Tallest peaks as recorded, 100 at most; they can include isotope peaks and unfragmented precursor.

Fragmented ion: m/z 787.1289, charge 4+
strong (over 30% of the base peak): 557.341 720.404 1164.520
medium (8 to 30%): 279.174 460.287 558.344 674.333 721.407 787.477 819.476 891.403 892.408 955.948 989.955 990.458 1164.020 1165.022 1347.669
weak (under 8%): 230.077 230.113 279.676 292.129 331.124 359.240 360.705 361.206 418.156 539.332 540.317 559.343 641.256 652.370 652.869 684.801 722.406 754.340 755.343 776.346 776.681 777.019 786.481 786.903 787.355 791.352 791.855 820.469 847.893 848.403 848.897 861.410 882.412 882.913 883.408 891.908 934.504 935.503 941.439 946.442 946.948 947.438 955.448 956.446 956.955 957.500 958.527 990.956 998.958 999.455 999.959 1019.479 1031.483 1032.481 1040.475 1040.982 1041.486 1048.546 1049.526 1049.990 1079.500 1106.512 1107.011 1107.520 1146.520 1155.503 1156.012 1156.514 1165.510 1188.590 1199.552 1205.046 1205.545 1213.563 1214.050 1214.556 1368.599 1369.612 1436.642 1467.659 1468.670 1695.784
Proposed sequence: GEYQYLHPNEHVNLSQSTNDVYPTALR
Match confidence: 99%
Competing matches: n/a
Molecular formula: C138H205N39O46 | Mass error: -1.1 ppm | Share of listed intensity explained: 80% | Backbone bonds with an ion: 16 of 26 | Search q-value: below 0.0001 | Taxon: Paracoccus denitrificans | Neutral mass: 3144.486 Da | Order not fixed by the main ion series: G1-Y5, P8-H11, S15-Q16, A25-R27
Ions assigned: 230.077 int(ND), 279.174 y5^2, 279.676 y5^2+i, 292.129 int(YQ), 331.124 int(TND), 359.240 y3, 360.705 y6^2, 361.206 y6^2+i, 418.156 int(STND), 460.287 y4, 539.332 y5-18, 540.317 y5-17, 557.341 y5, 558.344 y5+i, 559.343 y5+2i, 641.256 b5, 674.333 y12-17^2, 684.801 b11^2, 720.404 y6, 721.407 y6+i, 722.406 y6+2i, 754.340 b6, 755.343 b6+i, 776.346 b20^3, 776.681 b20^3+i, 777.019 b20^3+2i, 791.352 b13^2, 791.855 b13^2+i, 819.476 y7, 847.893 b14^2, 882.412 b15-18^2, 882.913 b15-18^2+i, 883.408 b15-18^2+2i, 891.403 b7, 892.408 b7+i, 934.504 y8, 935.503 y8+i, 946.442 b16-18^2, 946.948 b16-18^2+i, 955.448 b16^2, 955.948 b16^2+i, 956.446 b16^2+2i, 956.955 b16^2+3i, 989.955 b17-18^2, 990.458 b17-17^2, 990.956 b17-17^2+i, 998.958 b17^2, 999.455 b17^2+i, 999.959 b17^2+2i, 1040.475 b18-18^2, 1040.982 b18-18^2+i, 1041.486 b18-18^2+2i, 1048.546 y9, 1106.512 b19^2, 1107.011 b19^2+i, 1107.520 b19^2+2i, 1155.503 b20-17^2, 1156.012 b20-17^2+i, 1156.514 b20-17^2+2i, 1164.020 b20^2, 1164.520 b20^2+i, 1165.022 b20^2+2i, 1205.046 b21-17^2, 1205.545 b21-17^2+i, 1213.563 b21^2, 1347.669 y12-17, 1368.599 b11, 1369.612 b11+i, 1467.659 b12, 1468.670 b12+i

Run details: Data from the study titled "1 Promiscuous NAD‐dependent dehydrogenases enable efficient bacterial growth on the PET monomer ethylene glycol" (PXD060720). Sample: Paracoccus denitrificans SD1. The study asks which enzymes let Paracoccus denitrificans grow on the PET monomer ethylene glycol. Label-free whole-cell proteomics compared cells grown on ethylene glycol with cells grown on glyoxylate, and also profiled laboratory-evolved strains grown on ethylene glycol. Sample conditions: material: cells. Proteolysis: trypsin. The instrument in this experiment was Orbitrap Exploris 480; ions were fragmented by HCD.